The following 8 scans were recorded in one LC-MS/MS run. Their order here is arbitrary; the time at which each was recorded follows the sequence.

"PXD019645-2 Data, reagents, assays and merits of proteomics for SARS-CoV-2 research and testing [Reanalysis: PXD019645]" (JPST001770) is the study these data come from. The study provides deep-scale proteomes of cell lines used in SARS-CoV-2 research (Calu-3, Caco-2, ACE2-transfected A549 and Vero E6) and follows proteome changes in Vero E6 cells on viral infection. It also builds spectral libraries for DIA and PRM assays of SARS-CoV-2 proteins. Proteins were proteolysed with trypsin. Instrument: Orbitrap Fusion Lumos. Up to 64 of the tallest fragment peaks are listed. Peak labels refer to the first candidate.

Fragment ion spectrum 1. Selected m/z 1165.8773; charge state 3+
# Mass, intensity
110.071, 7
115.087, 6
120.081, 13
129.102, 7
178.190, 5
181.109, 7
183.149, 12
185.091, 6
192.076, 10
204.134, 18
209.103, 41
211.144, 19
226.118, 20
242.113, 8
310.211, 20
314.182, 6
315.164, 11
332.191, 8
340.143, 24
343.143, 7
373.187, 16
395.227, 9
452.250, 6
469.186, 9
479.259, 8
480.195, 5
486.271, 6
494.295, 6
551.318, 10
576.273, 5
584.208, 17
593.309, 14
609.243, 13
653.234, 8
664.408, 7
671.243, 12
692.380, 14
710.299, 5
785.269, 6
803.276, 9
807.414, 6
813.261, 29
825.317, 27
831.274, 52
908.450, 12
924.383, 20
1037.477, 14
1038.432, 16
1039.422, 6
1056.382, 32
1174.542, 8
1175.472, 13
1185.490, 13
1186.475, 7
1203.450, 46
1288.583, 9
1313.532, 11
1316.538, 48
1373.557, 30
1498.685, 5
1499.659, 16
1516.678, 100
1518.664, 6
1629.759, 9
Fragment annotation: y2 204.134 | y3 332.191 | y4 479.259 | y5 593.309 | y6 692.380 | y8 908.450 | y9 1037.477 | y10 1174.542 | y11 1288.583 | y13 1516.678 | y14 1629.759 | b2 209.103 | b3 340.143 | b4 469.186 | b5 584.208 | b6 671.243 | b7 831.274 | b9 1056.382 | b10 1203.450 | b11 1316.538 | b12 1373.557 | y1-H2O 129.102 | y3-H2O 314.182 | y3-NH3 315.164 | y5-NH3 576.273 | y13-H2O 1498.685 | y13-NH3 1499.659 | b6-H2O 653.234 | b7-H2O 813.261 | a2 181.109 | a7 803.276 | internal PL-CO 183.149 | internal PS 185.091 | internal PL 211.144 | internal PQ 226.118 | internal GPS 242.113 | internal PLV 310.211 | internal PMN 343.143 | internal PQF 373.187 | internal PSPL 395.227 | internal PQFL 486.271 | internal PSPLV 494.295 | internal PMNHE 609.243 | imm. H 110.071 | imm. F 120.081
Possible identities:
  AHMEDSC[Carbamidomethyl]PQFLGPSPLVIPMNHETDVNFQGK - confident
Eluted at 13.3 min

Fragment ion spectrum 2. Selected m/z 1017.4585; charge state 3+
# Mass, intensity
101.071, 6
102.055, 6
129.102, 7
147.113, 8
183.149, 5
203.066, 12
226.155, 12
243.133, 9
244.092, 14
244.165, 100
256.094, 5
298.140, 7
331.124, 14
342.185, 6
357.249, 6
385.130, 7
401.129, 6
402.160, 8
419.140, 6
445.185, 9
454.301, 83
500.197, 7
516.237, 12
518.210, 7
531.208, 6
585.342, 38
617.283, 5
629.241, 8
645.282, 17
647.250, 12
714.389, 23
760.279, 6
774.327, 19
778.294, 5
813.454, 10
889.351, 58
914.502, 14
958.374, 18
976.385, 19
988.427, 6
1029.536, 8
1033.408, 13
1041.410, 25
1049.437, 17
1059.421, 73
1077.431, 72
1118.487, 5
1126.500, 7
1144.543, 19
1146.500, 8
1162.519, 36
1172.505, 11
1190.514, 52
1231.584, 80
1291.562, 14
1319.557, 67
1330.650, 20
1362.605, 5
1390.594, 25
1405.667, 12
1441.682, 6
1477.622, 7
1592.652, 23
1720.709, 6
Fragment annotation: y1 147.113 | y2 244.165 | y3 357.249 | y4 454.301 | y5 585.342 | y6 714.389 | y7 813.454 | y8 914.502 | y9 1029.536 | y10 1144.543 | y11 1231.584 | y12 1330.650 | b4 516.237 | b5 645.282 | b6 774.327 | b7 889.351 | b8 976.385 | b9 1077.431 | b10 1190.514 | b11 1319.557 | b12 1390.594 | b13 1477.622 | b14 1592.652 | b15 1720.709 | y1-H2O 129.102 | y2-H2O 226.155 | y13-NH3 1441.682 | b8-H2O 958.374 | b9-H2O 1059.421 | b10-H2O 1172.505 | a5 617.283 | a9 1049.437 | a10 1162.519 | a11 1291.562 | a12 1362.605 | internal DS 203.066 | internal IE 243.133 | internal DQ 244.092 | internal SDQ 331.124 | internal MPL 342.185 | internal ASDQ 402.160 | internal SDDT 419.140 | imm. Q 101.071 | imm. E 102.055
Possible identities:
  TREEEEDSTIEASDQVSDDTVEMPLPK - confident
Eluted at 11.2 min

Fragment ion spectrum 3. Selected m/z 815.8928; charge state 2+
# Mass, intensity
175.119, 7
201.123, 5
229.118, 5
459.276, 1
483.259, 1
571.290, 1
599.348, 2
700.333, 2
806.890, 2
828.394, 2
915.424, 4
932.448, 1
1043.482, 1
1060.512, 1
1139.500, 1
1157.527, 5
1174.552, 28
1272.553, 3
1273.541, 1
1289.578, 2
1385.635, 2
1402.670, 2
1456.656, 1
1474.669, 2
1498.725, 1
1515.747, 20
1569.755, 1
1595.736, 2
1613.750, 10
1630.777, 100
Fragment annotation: y1 175.119 | y3 459.276 | y7 932.448 | y8 1060.512 | y9 1174.552 | y10 1289.578 | y11 1402.670 | y12 1515.747 | b2 229.118 | b12 1456.656 | y4-NH3 571.290 | y5-NH3 700.333 | y6-NH3 828.394 | y7-NH3 915.424 | y9-NH3 1157.527 | y10-NH3 1272.553 | y11-NH3 1385.635 | y12-NH3 1498.725 | a2 201.123 | parent-H2O²⁺ 806.890 | parent 1630.777
Possible identities:
  DLLDNQSQEEQRR - confident
Eluted at 5.7 min

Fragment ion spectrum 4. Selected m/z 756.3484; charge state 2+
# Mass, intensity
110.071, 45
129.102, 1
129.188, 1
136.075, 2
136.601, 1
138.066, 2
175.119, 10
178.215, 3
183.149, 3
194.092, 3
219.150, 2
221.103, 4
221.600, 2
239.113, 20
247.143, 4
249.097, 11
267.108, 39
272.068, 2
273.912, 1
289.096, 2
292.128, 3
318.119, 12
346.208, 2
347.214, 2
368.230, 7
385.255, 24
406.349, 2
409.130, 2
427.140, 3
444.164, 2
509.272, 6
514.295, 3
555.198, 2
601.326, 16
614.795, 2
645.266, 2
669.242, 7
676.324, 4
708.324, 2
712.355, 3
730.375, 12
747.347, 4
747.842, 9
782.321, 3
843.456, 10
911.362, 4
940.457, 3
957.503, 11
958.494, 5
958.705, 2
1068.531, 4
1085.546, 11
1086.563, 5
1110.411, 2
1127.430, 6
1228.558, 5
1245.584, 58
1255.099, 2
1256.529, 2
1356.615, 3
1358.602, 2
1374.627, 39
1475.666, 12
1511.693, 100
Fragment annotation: y1 175.119 | y3 385.255 | y4 514.295 | y5 601.326 | y6 730.375 | y7 843.456 | y8 957.503 | y9 1085.546 | y10 1245.584 | y11 1374.627 | b2 267.108 | b3 427.140 | b4 555.198 | b5 669.242 | b6 782.321 | b7 911.362 | b9 1127.430 | y3-NH3 368.230 | y6-H2O 712.355 | y8-NH3 940.457 | y9-NH3 1068.531 | y10-NH3 1228.558 | y10-NH3²⁺ 614.795 | y11-H2O 1356.615 | b2-H2O 249.097 | b3-H2O 409.130 | b9-NH3 1110.411 | a2 239.113 | parent-H2O²⁺ 747.347 | parent-NH3²⁺ 747.842 | parent 1511.693 | internal C[Carbamidomethyl]Q 289.096 | imm. H 110.071
Possible identities:
  HEC[Carbamidomethyl]QNLESEPIR - confident
Eluted at 5.3 min

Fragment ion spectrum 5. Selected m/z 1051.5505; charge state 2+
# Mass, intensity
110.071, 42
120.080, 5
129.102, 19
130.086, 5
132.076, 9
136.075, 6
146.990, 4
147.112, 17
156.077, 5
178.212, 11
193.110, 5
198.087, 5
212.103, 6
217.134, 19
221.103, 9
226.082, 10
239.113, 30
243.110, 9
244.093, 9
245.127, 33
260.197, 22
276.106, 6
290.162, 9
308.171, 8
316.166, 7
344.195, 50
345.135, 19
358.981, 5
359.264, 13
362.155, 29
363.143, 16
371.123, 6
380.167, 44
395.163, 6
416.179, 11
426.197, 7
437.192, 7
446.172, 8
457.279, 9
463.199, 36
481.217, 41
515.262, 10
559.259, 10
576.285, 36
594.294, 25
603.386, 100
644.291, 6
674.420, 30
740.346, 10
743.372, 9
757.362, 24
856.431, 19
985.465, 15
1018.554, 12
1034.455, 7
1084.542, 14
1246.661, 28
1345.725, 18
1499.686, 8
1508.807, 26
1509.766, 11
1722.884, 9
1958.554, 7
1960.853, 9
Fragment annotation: y1 147.112 | y2 260.197 | y3 359.264 | y5 603.386 | y6 674.420 | y9 1018.554 | y11 1246.661 | y12 1345.725 | y13 1508.807 | b2 243.110 | b3 380.167 | b4 481.217 | b5 594.294 | b6 757.362 | b7 856.431 | b8 985.465 | b9 1084.542 | b13 1499.686 | y1-H2O 129.102 | y1-NH3 130.086 | b2-NH3 226.082 | b3-H2O 362.155 | b3-NH3 363.143 | b4-H2O 463.199 | b5-H2O 576.285 | b6-NH3 740.346 | internal PF-CO 217.134 | internal HT-H2O 221.103 | internal HT 239.113 | internal NE 244.093 | internal PF 245.127 | internal APF 316.166 | internal PFV 344.195 | internal TNEA 416.179 | internal PFVL 457.279 | internal HTLY 515.262 | imm. H 110.071 | imm. F 120.080 | imm. Y 136.075
Possible identities:
  NQHTLYVEVTNEAPFVLK - confident
Eluted at 12.8 min

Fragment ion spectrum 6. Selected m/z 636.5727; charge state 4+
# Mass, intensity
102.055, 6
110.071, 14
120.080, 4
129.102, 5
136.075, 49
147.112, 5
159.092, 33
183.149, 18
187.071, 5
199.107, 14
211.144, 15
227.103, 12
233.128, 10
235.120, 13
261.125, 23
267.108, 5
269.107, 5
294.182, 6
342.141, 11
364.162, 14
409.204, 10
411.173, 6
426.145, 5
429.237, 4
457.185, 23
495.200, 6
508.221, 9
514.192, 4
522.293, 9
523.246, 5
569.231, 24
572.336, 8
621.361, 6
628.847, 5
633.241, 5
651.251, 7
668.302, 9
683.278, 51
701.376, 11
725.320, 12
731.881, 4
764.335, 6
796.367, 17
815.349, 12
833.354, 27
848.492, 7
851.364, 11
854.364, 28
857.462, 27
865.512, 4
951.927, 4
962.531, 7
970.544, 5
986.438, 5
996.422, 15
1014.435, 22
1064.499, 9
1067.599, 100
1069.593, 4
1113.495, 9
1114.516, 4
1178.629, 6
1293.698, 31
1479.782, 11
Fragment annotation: y4 572.336 | y5 701.376 | y7 857.462 | y7²⁺ 429.237 | y8 970.544 | y9 1067.599 | y11 1293.698 | y12 1479.782 | b6 569.231 | b7 668.302 | b8 725.320 | b9 854.364 | b11 1064.499 | y10-H2O 1178.629 | y12-NH3²⁺ 731.881 | imm. E 102.055 | imm. H 110.071 | imm. F 120.080 | imm. W 159.092
Possible identities:
  HGGTTDVGEPLWPEPLGVEHFLR - confident
Eluted at 14.2 min

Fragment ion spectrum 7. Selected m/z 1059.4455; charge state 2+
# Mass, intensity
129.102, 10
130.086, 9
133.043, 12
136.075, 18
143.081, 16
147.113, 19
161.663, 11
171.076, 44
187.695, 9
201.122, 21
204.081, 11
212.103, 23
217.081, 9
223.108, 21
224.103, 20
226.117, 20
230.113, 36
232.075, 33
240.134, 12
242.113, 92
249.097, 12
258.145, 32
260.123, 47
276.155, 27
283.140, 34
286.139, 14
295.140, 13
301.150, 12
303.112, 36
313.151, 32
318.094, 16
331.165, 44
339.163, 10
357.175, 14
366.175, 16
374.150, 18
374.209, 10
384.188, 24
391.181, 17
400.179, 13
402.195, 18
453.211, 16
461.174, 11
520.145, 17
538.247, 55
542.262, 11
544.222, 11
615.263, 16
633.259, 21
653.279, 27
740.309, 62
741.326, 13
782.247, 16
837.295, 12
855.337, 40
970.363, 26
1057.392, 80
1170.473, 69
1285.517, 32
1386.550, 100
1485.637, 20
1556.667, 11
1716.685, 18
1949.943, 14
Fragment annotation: y1 147.113 | y2 276.155 | y3 391.181 | y4 538.247 | y5 653.279 | y6 740.309 | y7 855.337 | y8 970.363 | y9 1057.392 | y10 1170.473 | y11 1285.517 | y12 1386.550 | y13 1485.637 | y14 1556.667 | y15 1716.685 | b3 260.123 | b4 331.165 | b5 402.195 | b7 633.259 | y1-H2O 129.102 | y1-NH3 130.086 | y2-H2O 258.145 | y3-NH3 374.150 | b2-H2O 171.076 | b3-H2O 242.113 | b4-H2O 313.151 | b5-H2O 384.188 | b6-H2O 544.222 | b7-H2O 615.263 | internal AA 143.081 | internal VT 201.122 | internal AC[Carbamidomethyl]-CO 204.081 | internal SAA-H2O 212.103 | internal TD 217.081 | internal SAA 230.113 | internal AC[Carbamidomethyl] 232.075 | internal SAAA 301.150 | internal AAC[Carbamidomethyl] 303.112 | internal SDD 318.094 | imm. C(cam) 133.043
Possible identities:
  TSAAAC[Carbamidomethyl]AVTDLSDDSDFDEK - confident
Eluted at 10.9 min

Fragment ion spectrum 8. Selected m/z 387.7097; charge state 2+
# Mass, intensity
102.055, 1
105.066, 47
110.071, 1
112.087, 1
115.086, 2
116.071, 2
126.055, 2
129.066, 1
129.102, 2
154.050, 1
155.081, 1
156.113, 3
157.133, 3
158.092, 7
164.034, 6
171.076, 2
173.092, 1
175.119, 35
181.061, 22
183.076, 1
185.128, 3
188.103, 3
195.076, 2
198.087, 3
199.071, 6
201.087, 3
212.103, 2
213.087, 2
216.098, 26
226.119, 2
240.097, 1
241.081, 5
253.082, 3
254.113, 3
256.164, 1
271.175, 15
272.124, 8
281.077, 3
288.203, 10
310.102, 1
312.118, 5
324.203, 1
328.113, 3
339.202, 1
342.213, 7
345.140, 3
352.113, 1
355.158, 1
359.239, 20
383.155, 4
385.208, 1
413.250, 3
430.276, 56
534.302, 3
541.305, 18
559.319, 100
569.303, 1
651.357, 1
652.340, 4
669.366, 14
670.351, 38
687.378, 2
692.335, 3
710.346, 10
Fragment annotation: y1 175.119 | y2 288.203 | y3 359.239 | y4 430.276 | y5 559.319 | y6 687.378 | b2 216.098 | b3 345.140 | y1-NH3 158.092 | y2-NH3 271.175 | y3-NH3 342.213 | y4-NH3 413.250 | y5-H2O 541.305 | y6-H2O 669.366 | y6-NH3 670.351 | b2-H2O 198.087 | b2-NH3 199.071 | b3-NH3 328.113 | a2 188.103 | internal AL-CO 157.133 | internal EA-CO 173.092 | internal EA-H2O 183.076 | internal AL 185.128 | internal EA 201.087 | internal EAA-H2O 254.113 | internal AAL 256.164 | internal EAA 272.124 | internal EAAL 385.208 | imm. E 102.055 | imm. R-NH3 112.087
Possible identities:
  SQEAALR - confident
Eluted at 3.7 min